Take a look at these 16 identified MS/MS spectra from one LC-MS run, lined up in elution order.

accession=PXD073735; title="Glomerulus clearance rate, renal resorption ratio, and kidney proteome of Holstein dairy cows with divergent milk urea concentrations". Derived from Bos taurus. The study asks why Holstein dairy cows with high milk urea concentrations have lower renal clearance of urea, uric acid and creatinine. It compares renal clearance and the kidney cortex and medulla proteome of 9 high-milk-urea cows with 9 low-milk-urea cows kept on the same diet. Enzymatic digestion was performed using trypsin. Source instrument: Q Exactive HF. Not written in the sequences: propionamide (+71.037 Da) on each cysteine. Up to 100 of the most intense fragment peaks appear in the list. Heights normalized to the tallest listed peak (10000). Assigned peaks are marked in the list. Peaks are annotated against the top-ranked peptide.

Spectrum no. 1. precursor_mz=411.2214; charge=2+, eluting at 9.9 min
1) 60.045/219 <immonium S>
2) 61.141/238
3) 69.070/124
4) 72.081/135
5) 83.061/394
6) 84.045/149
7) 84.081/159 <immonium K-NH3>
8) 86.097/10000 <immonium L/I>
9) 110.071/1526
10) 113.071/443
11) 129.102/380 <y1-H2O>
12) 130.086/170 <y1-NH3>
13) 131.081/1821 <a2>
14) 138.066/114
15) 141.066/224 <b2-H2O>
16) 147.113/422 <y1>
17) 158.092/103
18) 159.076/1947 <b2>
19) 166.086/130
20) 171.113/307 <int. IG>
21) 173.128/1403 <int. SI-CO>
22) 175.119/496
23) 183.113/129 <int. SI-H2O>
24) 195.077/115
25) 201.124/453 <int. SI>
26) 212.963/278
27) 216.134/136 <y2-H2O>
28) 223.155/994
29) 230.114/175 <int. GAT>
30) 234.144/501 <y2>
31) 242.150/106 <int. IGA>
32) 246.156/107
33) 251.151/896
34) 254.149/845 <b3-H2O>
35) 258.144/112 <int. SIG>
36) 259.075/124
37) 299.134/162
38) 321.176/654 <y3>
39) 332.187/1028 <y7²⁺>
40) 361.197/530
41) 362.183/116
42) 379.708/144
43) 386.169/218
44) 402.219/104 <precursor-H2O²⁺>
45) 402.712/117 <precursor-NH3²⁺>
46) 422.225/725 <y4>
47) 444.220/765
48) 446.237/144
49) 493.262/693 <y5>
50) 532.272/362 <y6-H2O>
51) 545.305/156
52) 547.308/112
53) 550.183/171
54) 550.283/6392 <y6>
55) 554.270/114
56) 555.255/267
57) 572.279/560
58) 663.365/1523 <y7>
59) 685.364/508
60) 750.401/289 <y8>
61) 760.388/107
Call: ASIGATSSK
How sure: 0.99
PTMs: none | Error: -1.0 ppm | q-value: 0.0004 | Precursor neutral mass: 820.428 Da

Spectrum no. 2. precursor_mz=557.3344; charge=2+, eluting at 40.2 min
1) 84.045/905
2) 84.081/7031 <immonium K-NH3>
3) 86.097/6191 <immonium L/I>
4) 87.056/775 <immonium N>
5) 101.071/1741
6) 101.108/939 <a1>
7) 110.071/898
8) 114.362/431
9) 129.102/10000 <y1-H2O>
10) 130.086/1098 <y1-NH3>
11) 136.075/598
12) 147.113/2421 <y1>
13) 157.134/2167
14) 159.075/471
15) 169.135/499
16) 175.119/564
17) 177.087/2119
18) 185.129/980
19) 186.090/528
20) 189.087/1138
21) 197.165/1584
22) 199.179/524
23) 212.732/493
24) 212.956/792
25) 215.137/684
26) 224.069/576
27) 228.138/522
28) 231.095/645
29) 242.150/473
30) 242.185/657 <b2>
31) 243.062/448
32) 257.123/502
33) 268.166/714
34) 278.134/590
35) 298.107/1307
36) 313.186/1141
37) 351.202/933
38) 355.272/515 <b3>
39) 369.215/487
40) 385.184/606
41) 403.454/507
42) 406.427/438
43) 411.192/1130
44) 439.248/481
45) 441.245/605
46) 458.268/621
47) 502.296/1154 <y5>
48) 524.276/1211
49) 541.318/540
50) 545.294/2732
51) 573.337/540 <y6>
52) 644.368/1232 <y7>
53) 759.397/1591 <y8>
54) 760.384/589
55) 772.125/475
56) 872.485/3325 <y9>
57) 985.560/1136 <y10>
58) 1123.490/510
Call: KLLDAAGANLK
How sure: 0.99
PTMs: none | Error: -1.0 ppm | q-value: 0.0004 | From protein: Glyoxylate reductase/hydroxypyruvate reductase (GRHPR, F1MB84) | Location: 66-76 | Precursor neutral mass: 1112.654 Da

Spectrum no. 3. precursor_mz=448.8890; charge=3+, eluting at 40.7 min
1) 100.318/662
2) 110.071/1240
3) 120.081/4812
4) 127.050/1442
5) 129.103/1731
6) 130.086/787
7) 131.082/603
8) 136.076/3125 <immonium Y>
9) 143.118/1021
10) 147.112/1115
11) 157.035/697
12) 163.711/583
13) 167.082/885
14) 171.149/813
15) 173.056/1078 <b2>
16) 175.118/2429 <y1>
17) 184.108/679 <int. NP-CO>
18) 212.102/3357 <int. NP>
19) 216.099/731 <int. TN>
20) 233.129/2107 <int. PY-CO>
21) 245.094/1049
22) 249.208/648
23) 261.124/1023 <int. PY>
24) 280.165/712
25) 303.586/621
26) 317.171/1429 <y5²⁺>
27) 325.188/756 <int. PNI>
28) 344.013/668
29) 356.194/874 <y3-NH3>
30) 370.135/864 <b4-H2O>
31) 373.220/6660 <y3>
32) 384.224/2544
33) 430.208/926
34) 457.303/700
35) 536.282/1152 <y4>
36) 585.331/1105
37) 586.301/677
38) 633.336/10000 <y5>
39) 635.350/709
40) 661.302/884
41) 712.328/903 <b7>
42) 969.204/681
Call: GDTNPNIPYPTR
How sure: 0.90
PTMs: none | Error: -1.3 ppm | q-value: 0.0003 | From protein: Carnitine O-palmitoyltransferase 1, muscle isoform (CPT1A, A0A3Q1M507) | Location: 506-517 | Precursor neutral mass: 1343.645 Da

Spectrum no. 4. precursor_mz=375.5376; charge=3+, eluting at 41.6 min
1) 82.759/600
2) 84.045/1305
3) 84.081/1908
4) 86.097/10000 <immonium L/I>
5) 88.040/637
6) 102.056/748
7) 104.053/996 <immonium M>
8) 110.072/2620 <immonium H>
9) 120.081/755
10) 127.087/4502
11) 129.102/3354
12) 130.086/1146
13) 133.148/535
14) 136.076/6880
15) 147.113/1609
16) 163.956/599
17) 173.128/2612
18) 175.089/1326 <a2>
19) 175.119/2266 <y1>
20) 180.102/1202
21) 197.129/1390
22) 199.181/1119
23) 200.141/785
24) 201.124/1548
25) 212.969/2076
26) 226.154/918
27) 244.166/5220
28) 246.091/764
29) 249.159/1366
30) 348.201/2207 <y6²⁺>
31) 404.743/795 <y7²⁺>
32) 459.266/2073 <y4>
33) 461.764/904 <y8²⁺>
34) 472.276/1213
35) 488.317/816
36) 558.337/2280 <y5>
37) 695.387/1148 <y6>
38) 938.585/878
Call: AMNLHVGNLR
How sure: 0.99
PTMs: none | Error: -1.0 ppm | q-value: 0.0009 | From protein: Tyrosine-protein phosphatase non-receptor type 23 (PTPN23, E1BIU7) | Location: 518-527 | Precursor neutral mass: 1123.591 Da

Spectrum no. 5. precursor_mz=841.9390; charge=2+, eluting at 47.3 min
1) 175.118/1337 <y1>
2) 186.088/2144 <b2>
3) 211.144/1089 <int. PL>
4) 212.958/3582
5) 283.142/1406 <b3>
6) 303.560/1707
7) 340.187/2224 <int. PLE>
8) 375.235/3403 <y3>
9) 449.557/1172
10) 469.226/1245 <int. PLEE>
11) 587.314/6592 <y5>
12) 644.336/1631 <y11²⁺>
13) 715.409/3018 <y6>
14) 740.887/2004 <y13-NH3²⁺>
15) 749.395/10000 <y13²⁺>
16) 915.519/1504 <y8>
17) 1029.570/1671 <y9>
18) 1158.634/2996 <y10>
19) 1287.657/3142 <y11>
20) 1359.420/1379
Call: ANPLEENSLKPDSLR
How sure: 0.99
PTMs: none | Error: -0.0 ppm | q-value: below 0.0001 | Precursor neutral mass: 1681.863 Da

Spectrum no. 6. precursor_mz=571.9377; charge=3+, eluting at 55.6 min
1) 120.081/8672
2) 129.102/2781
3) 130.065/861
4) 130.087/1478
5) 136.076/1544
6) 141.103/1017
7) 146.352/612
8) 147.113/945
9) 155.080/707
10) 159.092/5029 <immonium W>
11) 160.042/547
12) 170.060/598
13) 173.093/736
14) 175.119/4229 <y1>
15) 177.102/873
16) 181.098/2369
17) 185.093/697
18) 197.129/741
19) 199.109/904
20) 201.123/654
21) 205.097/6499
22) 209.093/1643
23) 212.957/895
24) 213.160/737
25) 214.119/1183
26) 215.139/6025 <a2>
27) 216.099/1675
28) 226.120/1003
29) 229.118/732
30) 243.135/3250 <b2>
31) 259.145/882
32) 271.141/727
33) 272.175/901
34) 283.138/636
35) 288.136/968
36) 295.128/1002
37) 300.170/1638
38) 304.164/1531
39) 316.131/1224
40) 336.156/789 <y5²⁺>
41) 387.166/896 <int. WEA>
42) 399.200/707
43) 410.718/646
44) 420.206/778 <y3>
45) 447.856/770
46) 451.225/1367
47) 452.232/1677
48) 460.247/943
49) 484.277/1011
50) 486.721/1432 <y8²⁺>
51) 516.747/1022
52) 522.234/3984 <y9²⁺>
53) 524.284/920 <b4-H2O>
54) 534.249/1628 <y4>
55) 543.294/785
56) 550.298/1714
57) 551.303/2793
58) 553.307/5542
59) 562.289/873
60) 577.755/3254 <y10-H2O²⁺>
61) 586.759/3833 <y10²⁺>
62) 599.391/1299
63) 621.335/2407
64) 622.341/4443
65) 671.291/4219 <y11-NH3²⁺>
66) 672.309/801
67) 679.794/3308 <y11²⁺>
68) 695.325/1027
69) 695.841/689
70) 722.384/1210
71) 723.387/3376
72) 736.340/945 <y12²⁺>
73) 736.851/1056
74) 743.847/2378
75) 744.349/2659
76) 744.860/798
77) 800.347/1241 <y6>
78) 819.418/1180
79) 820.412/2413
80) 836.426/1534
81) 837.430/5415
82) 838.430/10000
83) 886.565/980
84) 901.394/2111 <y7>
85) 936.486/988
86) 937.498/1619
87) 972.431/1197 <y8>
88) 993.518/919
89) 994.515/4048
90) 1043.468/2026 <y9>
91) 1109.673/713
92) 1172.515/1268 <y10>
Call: ELLWEAATEHNCAR
How sure: 0.99
PTMs: only the fixed ones | Error: -1.6 ppm | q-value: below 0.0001 | From protein: medium-chain acyl-CoA ligase (ACSM5, E1BHV3) | Location: 205-218 | Precursor neutral mass: 1712.791 Da

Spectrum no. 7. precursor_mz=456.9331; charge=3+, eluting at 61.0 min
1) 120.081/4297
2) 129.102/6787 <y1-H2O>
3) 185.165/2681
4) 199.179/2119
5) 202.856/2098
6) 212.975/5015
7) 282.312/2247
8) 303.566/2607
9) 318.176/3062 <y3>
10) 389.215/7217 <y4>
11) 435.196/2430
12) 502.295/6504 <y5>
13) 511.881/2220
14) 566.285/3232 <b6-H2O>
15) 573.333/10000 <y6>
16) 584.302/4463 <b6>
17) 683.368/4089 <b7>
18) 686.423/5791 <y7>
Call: QASPSIVIALAGNK
How sure: 0.90
PTMs: none | Error: +0.2 ppm | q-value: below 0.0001 | From protein: RAB5B, member RAS onco family (RAB5B, F1MNI4) | Location: 121-134 | Precursor neutral mass: 1367.777 Da

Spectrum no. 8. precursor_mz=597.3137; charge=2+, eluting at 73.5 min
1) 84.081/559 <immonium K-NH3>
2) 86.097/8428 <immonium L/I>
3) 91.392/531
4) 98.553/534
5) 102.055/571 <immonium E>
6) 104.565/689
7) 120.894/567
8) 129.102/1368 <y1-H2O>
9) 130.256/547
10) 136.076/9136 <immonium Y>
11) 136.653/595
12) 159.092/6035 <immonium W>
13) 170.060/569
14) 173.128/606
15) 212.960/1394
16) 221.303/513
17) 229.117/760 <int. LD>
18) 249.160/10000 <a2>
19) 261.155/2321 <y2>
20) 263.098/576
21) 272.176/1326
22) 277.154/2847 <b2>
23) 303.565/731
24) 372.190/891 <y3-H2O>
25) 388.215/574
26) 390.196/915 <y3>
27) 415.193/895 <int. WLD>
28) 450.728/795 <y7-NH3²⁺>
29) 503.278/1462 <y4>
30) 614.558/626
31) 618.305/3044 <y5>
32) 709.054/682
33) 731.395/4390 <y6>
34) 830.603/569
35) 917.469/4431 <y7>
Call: LYWLDIENK
How sure: 0.99
PTMs: none | Error: +0.0 ppm | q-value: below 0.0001 | From protein: Low-density lipoprotein receptor-related protein 2 (LRP2, F1N6H1) | Location: 3237-3245 | Precursor neutral mass: 1192.613 Da

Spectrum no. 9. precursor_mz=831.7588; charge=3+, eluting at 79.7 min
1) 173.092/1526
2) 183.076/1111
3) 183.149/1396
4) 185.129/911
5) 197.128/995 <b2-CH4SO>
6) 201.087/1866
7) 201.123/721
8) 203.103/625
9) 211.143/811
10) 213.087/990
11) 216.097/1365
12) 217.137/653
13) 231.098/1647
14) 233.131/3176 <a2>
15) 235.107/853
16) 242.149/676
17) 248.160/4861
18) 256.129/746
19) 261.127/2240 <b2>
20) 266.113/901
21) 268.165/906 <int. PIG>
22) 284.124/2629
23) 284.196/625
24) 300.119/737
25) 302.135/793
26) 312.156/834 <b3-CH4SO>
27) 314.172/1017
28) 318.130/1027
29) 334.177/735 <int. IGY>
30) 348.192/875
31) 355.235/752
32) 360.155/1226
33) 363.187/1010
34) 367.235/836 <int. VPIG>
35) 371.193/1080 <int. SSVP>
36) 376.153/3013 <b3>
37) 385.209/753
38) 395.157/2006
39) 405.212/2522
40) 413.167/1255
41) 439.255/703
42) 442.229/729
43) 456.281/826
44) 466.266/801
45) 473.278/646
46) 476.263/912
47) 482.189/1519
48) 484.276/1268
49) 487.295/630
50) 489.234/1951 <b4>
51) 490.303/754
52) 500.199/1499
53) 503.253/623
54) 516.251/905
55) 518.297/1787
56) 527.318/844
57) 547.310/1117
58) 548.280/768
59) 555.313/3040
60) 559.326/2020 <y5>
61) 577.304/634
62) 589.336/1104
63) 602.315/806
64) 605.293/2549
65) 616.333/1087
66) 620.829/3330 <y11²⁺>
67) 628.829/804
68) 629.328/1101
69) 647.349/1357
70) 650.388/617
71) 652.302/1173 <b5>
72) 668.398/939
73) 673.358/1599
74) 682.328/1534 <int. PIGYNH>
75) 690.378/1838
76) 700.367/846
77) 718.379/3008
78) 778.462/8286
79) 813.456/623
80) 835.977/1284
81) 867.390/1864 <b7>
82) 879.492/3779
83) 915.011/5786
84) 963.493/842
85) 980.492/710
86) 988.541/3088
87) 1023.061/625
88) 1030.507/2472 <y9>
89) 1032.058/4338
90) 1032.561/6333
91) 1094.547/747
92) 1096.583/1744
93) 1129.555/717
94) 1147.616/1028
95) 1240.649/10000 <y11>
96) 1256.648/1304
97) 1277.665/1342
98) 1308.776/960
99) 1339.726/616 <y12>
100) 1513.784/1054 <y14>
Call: M[Oxidation]LDLYSQISSVPIGYNHPALMK
How sure: 0.90
PTMs: oxidation on M1 | Error: +4.1 ppm | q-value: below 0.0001 | From protein: 4-aminobutyrate aminotransferase, mitochondrial (ABAT, F1MFB7) | Location: 93-114 | Precursor neutral mass: 2492.255 Da

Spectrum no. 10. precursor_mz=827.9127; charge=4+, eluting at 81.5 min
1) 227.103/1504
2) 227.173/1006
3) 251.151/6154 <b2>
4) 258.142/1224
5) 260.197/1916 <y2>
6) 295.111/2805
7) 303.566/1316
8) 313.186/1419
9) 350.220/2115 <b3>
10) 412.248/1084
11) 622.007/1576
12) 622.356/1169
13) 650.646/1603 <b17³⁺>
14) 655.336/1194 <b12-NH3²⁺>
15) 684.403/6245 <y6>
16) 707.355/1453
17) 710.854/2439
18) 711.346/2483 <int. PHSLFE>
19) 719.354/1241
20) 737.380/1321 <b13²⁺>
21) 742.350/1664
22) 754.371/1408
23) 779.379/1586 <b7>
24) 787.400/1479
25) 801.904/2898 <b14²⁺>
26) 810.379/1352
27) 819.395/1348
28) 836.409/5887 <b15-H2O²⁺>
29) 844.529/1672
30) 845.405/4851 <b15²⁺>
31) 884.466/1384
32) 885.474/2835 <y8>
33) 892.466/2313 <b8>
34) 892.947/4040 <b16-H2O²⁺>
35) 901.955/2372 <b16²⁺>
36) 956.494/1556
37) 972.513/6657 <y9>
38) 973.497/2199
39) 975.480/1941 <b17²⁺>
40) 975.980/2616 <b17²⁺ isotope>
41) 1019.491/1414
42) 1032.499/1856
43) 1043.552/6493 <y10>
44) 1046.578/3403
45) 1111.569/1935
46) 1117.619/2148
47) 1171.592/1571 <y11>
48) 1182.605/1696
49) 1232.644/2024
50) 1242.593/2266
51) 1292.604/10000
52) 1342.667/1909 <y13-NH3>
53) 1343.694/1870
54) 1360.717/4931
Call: LHVDGQELPHSLFESIM[Oxidation]STQASSNPNNVLK
How sure: 0.99
PTMs: oxidation on M17 | Error: +2.2 ppm | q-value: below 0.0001 | From protein: Phosphoribosylformylglycinamidine synthase (PFAS, F1N4K1) | Location: 268-297 | Precursor neutral mass: 3307.622 Da

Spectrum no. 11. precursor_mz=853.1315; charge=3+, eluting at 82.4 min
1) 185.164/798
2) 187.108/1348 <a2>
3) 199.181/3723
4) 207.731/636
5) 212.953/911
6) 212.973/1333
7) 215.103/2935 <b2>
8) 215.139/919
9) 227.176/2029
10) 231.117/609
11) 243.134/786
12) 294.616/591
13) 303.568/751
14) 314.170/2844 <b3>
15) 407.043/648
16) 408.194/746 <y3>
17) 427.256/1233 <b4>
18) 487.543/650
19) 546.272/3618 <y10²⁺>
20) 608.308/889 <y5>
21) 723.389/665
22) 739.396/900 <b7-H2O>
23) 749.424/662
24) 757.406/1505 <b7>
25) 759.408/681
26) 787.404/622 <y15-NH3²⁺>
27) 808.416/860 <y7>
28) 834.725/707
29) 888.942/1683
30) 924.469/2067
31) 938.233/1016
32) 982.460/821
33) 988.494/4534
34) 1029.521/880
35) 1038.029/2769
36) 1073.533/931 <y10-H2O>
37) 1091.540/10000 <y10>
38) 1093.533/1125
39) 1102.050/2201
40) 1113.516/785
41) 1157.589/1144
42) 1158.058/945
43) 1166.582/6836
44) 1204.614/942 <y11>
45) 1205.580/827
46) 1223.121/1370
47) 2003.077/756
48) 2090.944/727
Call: DVVLTQTPLSLSVIPGETVSISCK
How sure: 0.90
PTMs: only the fixed ones | Error: +0.2 ppm | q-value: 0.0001 | Precursor neutral mass: 2556.373 Da

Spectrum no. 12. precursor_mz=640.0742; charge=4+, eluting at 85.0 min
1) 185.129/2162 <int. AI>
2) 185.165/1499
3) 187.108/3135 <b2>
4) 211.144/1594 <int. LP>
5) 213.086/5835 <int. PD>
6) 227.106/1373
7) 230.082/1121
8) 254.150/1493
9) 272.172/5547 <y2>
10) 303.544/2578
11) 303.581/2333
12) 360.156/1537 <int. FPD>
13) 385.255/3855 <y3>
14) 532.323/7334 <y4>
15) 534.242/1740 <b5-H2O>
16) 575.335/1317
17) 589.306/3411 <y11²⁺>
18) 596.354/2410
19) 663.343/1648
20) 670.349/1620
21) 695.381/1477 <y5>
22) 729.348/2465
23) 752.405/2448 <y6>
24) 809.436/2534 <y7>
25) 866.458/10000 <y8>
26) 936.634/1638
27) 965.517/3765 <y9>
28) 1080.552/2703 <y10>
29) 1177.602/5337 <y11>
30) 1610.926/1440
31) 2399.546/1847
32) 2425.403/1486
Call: SVFAM[Oxidation]PETAIGLFPDVGGGYFLPR
How sure: 0.90
PTMs: oxidation on M5 | Error: -1.8 ppm | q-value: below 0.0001 | From protein: 3-hydroxyisobutyryl-CoA hydrolase, mitochondrial (HIBCH, Q2HJ73) | Location: 163-186 | Precursor neutral mass: 2556.268 Da

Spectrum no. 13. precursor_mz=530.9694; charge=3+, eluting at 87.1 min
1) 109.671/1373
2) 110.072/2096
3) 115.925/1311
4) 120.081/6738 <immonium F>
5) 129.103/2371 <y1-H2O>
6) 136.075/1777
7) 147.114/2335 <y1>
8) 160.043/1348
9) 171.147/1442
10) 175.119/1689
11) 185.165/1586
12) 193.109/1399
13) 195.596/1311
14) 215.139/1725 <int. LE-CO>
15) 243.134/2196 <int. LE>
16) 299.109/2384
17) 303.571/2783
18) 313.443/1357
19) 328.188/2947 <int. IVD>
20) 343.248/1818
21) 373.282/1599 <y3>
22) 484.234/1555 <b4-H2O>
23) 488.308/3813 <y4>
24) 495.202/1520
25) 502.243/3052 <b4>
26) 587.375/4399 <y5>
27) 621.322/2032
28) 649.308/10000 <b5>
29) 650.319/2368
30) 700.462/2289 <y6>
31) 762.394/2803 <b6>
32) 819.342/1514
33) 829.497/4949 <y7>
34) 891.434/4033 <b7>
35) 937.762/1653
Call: M[Oxidation]RPTFLEIVDLLK
How sure: 0.99
PTMs: oxidation on M1 | Error: +0.8 ppm | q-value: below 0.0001 | From protein: Tyrosine-protein kinase receptor (INSR, F1MV64) | Location: 1279-1291 | Precursor neutral mass: 1589.886 Da

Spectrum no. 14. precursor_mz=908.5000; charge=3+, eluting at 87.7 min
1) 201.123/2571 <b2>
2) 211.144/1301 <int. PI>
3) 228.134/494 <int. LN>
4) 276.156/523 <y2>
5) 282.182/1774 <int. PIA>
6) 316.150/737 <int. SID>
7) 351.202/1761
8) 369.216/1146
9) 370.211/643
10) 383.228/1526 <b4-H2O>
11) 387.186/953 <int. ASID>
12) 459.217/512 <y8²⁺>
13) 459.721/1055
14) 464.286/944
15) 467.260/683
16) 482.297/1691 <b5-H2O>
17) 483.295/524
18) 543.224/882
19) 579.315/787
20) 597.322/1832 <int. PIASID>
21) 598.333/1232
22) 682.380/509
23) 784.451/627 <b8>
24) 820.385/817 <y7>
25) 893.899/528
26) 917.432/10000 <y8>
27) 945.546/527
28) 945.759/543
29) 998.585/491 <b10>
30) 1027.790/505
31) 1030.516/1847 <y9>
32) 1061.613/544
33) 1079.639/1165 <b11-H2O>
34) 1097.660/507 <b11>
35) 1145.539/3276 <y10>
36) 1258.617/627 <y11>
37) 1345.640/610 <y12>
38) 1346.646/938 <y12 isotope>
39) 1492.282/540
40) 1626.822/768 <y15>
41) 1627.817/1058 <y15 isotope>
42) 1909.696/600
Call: SILSVLNGLTVPIASIDIPSGWDVEK
How sure: 0.90
PTMs: none | Error: -0.4 ppm | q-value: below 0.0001 | Precursor neutral mass: 2722.478 Da

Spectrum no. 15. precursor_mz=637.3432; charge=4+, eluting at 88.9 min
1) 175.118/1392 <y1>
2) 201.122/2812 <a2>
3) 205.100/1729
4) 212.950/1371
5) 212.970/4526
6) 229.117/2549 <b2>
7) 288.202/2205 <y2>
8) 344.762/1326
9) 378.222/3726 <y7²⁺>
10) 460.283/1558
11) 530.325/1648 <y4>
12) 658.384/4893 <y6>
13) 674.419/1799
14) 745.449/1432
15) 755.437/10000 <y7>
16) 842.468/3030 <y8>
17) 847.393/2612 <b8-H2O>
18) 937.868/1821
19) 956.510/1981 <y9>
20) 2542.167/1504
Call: LDTMGFTVLATVLDLNSPGALELR
How sure: 0.90
PTMs: none | Error: -1.0 ppm | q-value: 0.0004 | From protein: 11-beta-hydroxysteroid dehydrogenase type 2 (HSD11B2, O77667) | Location: 102-125 | Precursor neutral mass: 2545.344 Da

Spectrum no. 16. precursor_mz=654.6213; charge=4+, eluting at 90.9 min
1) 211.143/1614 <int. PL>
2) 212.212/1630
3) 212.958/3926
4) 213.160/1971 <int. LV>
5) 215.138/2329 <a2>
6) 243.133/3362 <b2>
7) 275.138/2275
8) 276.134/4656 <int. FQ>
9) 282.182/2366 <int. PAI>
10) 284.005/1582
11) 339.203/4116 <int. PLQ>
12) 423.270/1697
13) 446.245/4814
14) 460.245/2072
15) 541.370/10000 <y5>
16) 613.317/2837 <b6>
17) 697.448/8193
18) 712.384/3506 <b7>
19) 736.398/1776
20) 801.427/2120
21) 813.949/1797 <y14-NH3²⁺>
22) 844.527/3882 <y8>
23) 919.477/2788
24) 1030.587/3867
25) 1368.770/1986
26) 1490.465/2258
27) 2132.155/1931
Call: LEAADLVIFQFPLQWFGVPAILK
How sure: 0.90
PTMs: none | Error: -0.1 ppm | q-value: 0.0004 | From protein: NAD(P)H dehydrogenase [quinone] 1 (NQO1, A0AAA9TJ11) | Location: 127-149 | Precursor neutral mass: 2614.456 Da